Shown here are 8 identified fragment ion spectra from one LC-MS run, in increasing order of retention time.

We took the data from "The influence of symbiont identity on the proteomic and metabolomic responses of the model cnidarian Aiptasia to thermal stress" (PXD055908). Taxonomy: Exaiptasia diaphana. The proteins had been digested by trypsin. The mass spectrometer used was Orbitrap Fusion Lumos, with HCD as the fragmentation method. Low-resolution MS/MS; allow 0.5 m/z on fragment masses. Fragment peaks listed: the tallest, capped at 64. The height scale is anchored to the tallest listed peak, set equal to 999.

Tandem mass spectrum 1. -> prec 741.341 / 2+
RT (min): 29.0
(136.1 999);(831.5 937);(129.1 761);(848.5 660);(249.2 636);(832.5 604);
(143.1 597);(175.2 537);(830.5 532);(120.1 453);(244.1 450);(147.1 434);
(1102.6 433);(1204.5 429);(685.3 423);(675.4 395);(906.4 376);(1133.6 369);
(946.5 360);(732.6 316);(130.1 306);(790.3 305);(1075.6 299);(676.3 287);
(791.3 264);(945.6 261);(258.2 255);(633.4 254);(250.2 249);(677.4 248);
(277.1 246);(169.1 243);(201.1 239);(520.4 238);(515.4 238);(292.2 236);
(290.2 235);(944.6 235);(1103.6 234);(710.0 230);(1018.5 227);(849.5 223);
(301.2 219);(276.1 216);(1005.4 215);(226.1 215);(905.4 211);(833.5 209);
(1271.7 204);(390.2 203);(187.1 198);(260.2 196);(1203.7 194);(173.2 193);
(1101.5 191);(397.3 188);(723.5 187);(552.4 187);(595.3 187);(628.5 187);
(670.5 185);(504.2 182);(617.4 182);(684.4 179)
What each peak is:
- y1-H2O, 129.1
- y1, 147.1
- y2-H2O, 258.2
- y2, 276.1
- b5-NH3 or y4, 504.2
- b6-NH3, 617.4
- y5, 633.4
- precursor-H2O^2, 732.6
- b8-H2O or y7-NH3, 831.5
- y7, 848.5
- y8-NH3, 944.6
- y9, 1018.5
- b10-H2O, 1075.6
- y10, 1133.6
Peptide call: YGQDGISQEDIEK - 0.99
Mods: none
Formula: C62H96N16O26
Intensity explained: 26%

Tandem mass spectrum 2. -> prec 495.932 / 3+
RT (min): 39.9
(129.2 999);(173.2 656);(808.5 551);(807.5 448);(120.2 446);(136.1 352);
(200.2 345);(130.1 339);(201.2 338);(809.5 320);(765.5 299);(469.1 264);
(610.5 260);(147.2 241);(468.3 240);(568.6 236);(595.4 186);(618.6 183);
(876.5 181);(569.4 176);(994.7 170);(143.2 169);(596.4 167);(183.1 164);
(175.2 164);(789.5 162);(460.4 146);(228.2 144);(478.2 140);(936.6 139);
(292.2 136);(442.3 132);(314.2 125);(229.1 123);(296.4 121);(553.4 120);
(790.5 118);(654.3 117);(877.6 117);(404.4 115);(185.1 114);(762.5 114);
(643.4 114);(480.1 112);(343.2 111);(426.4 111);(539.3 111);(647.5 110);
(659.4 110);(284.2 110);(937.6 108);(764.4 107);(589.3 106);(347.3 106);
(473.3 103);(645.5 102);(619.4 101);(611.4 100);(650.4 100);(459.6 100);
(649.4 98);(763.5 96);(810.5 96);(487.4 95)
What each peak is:
- immonium Y, 136.1
- a2, 173.2
- y1, 175.2
- y3, 426.4
- y4, 539.3
- y5, 610.5
- y5 isotope, 611.4
- y11^2, 643.4
- b12-H2O^2, 647.5
- b8, 876.5
- b8 isotope, 877.6
- y9, 994.7
Peptide call: TVYQAAELALNHR - 0.99
Mods: none
Formula: C65H104N20O20
Intensity explained: 20%
Protein's organism: Exaiptasia diaphana

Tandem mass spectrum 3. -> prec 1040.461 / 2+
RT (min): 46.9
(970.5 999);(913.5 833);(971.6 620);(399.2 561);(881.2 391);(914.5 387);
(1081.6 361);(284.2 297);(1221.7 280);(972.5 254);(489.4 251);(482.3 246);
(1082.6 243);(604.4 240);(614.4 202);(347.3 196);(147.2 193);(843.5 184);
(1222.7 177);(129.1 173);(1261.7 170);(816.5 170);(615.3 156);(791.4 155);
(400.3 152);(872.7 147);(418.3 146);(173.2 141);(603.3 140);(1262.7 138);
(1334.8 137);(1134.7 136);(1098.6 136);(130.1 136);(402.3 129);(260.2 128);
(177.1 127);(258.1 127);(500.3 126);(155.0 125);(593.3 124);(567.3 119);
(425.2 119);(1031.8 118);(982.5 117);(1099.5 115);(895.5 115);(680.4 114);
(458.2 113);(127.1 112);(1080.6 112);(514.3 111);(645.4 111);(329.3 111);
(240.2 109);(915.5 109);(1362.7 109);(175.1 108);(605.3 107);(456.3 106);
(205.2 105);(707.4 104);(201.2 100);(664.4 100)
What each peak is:
- y1-H2O, 129.1
- y1, 147.2
- a2, 177.1
- b2, 205.2
- y2, 260.2
- y3-H2O, 329.3
- y3, 347.3
- b4-H2O, 399.2
- y4, 418.3
- b5-H2O, 456.3
- y5, 489.4
- b6, 603.3
- y6, 604.4
- y6 isotope, 605.3
- a8, 791.4
- y8, 816.5
- y17^2, 881.2
- y9-H2O, 895.5
- y9, 913.5
- y9 isotope, 914.5
- y10, 970.5
- y10 isotope, 971.6
- b9, 982.5
- y11-H2O, 1080.6
- y11-NH3, 1081.6
- y11-NH3 isotope, 1082.6
- y11, 1098.6
- y11 isotope, 1099.5
- y12, 1261.7
- y12 isotope, 1262.7
- y13, 1362.7
Peptide call: GFDPGEDTYQGPPDDAASLK - 0.99
Mods: none
Formula: C90H130N22O35
Intensity explained: 62%
Protein's organism: Exaiptasia diaphana

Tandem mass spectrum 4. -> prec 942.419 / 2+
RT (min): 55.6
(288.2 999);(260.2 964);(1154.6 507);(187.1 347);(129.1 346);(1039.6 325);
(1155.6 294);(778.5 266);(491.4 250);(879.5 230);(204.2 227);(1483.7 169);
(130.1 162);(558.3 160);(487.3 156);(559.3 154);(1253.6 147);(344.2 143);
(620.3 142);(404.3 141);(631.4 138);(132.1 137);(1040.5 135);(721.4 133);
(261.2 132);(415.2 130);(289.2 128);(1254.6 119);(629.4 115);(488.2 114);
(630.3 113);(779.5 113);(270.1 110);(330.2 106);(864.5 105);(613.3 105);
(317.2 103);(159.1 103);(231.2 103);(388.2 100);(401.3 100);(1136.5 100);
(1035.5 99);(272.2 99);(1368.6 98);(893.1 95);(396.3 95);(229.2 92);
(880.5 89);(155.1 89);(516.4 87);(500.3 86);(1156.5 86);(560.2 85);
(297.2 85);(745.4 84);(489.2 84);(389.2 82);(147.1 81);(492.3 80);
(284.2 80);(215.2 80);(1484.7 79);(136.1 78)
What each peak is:
- y1-H2O, 129.1
- y1, 147.1
- immonium W, 159.1
- y2-NH3, 187.1
- y2, 204.2
- a2, 260.2
- b2, 288.2
- y3, 317.2
- b3, 401.3
- y4, 404.3
- y5, 491.4
- y5 isotope, 492.3
- b4, 516.4
- b5-H2O, 613.3
- y6, 620.3
- b5, 631.4
- y7, 721.4
- y8, 778.5
- y8 isotope, 779.5
- y9, 879.5
- y9 isotope, 880.5
- y10, 1039.6
- y10 isotope, 1040.5
- y11-H2O, 1136.5
- y11, 1154.6
- y11 isotope, 1155.6
- y12, 1253.6
- y12 isotope, 1254.6
- y13, 1368.6
- y14, 1483.7
- y14 isotope, 1484.7
Peptide call: TWLDDVDC[Carbamidomethyl]TGTESSLGK - 0.99
Mods: carbamidomethylation on C8
Formula: C78H122N20O32S
Intensity explained: 66%
Protein's organism: Exaiptasia diaphana

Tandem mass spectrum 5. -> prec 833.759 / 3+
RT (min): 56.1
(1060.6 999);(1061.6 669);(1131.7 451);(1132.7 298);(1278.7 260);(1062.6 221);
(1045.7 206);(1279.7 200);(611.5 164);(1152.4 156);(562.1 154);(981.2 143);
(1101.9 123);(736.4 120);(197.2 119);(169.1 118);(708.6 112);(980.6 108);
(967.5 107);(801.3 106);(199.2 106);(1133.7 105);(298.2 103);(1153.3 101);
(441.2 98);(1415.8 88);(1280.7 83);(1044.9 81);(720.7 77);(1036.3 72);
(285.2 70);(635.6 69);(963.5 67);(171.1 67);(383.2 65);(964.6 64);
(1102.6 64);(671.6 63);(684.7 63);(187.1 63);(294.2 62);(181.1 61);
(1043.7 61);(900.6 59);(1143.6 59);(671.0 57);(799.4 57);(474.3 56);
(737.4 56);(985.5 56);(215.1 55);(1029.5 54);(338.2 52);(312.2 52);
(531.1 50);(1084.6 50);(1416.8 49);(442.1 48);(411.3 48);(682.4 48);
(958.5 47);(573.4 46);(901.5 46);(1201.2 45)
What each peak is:
- b2, 197.2
- b3, 298.2
- b4, 411.3
- y4, 474.3
- y5, 573.4
- b12^2, 611.5
- y13^2, 708.6
- y6, 736.4
- y6 isotope, 737.4
- b8, 799.4
- y15^2, 801.3
- y9, 963.5
- b10-H2O, 967.5
- y19^2, 980.6
- b10, 985.5
- y20^2, 1044.9
- y10, 1060.6
- y10 isotope, 1061.6
- b11, 1084.6
- y21^2, 1101.9
- y11, 1131.7
- y11 isotope, 1132.7
- y22^2, 1152.4
- y12, 1278.7
- y12 isotope, 1279.7
- y13, 1415.8
- y13 isotope, 1416.8
Peptide call: VPTLEGSDVSVHFAPGAVYVNNAR - 0.99
Mods: none
Formula: C111H171N31O35
Intensity explained: 62%
Protein's organism: Exaiptasia diaphana

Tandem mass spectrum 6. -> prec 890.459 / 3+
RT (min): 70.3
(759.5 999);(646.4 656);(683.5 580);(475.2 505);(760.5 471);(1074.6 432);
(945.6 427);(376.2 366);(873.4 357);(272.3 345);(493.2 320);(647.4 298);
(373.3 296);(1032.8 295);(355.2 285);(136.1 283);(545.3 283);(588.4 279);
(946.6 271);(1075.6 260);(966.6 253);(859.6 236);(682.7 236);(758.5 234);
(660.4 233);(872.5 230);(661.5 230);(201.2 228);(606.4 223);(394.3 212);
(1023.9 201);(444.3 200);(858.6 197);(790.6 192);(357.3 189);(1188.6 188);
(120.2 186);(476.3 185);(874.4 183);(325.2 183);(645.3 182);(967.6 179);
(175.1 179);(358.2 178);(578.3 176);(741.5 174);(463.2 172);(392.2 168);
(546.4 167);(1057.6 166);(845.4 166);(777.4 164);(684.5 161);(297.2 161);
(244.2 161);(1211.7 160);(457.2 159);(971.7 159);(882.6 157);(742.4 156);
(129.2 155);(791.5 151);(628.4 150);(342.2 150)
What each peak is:
- immonium Y, 136.1
- y1, 175.1
- y2, 272.3
- y3, 373.3
- b3-H2O, 376.2
- b3, 394.3
- y4, 444.3
- b4-H2O, 475.2
- b4-H2O isotope, 476.3
- b4, 493.2
- y5, 545.3
- a5, 578.3
- b5-H2O, 588.4
- b5, 606.4
- y6-H2O, 628.4
- y6, 646.4
- y6 isotope, 647.4
- y7-H2O, 741.5
- y7, 759.5
- y7 isotope, 760.5
- y8, 858.6
- y9, 945.6
- y9 isotope, 946.6
- y20^2, 1032.8
- b10-NH3 or y10-NH3, 1057.6
- y10 or b10, 1074.6
Peptide call: EYTVIPVQGSGTYSIESVLTTATPR - 0.99
Mods: none
Formula: C118H189N29O41
Intensity explained: 52%
Protein's organism: Exaiptasia diaphana

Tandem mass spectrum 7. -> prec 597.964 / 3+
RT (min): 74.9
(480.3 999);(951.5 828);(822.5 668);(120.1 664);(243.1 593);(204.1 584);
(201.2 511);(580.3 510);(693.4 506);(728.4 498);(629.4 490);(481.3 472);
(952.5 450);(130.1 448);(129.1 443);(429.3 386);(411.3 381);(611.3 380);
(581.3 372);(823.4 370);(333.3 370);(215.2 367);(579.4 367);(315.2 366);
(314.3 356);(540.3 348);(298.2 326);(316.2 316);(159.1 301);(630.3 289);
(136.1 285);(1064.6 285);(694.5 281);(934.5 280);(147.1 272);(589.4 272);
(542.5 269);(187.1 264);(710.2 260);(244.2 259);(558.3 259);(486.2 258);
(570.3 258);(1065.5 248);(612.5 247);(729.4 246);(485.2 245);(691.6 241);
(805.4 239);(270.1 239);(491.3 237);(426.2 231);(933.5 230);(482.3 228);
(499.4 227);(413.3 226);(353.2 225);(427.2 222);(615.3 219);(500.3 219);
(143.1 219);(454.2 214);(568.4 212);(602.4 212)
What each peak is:
- immonium F, 120.1
- y1, 147.1
- immonium W, 159.1
- y2-NH3, 187.1
- y2, 204.1
- y3, 333.3
- b3-H2O or y7^2, 411.3
- b3, 429.3
- y4, 480.3
- b8^2, 486.2
- b4-H2O, 540.3
- b4, 558.3
- y5, 579.4
- b5, 629.4
- y6, 693.4
- y6 isotope, 694.5
- b6, 728.4
- b6 isotope, 729.4
- y7-NH3, 805.4
- y7, 822.5
- y8-H2O, 933.5
- y8-NH3, 934.5
- y8, 951.5
- y8 isotope, 952.5
- y9, 1064.6
Peptide call: EWIEAVLEENVFEGK - 0.99
Mods: none
Formula: C82H122N18O27
Intensity explained: 47%
Protein's organism: Exaiptasia diaphana

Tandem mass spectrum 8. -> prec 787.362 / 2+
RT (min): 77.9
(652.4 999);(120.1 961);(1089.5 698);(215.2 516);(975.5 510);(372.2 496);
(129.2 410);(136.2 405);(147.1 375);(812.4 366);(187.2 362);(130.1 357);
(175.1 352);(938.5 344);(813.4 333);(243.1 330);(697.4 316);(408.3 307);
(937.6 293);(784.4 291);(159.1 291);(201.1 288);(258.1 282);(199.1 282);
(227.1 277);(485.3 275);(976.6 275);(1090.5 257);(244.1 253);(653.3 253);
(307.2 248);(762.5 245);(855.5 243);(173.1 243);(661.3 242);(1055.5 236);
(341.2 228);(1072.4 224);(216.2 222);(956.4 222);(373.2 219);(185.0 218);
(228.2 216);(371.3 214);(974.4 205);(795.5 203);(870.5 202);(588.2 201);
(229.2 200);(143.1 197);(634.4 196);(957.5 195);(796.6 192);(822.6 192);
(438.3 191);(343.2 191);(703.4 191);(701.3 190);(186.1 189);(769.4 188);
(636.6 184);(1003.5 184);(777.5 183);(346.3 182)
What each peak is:
- immonium F, 120.1
- y1-H2O, 129.2
- immonium Y, 136.2
- y1, 147.1
- y2, 307.2
- b3, 372.2
- y3, 408.3
- b4, 485.3
- y5-H2O, 634.4
- y5, 652.4
- y5 isotope, 653.3
- b6, 762.5
- y6, 812.4
- y7, 975.5
- y7 isotope, 976.6
- y8-NH3, 1072.4
- y8, 1089.5
- y8 isotope, 1090.5
Peptide call: [Gln->pyro-Glu]-QFLLNYC[Carbamidomethyl]PFTC[Carbamidomethyl]K - 0.99
Mods: cyclisation to pyroglutamate on the N-terminus, carbamidomethylation on C7 and carbamidomethylation on C11
Formula: C73H104N16O19S2
Intensity explained: 40%
Protein's organism: Exaiptasia diaphana